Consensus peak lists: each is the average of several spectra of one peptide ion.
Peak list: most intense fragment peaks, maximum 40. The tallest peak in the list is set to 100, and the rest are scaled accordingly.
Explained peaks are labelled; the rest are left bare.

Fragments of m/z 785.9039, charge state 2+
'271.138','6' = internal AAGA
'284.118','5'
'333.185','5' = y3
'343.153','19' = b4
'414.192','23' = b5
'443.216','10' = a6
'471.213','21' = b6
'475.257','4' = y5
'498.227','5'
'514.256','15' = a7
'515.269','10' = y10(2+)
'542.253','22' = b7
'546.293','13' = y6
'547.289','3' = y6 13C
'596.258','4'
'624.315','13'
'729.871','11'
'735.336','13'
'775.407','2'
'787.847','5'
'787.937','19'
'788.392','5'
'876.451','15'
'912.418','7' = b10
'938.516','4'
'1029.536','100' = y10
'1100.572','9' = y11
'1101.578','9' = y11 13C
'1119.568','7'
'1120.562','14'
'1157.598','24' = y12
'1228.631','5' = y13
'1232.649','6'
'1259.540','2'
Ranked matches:
#1 AAEAAGAPC(cam)LIAAATGR (0.99)
Mods: carbamidomethylation on C9
Formula: C65H111N21O22S
Theoretical neutral mass: 1569.7933 Da
Explained intensity: 70%
Cleavages seen: 8 of 16

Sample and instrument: The sample was sourced from Zea mays. These are CID spectra.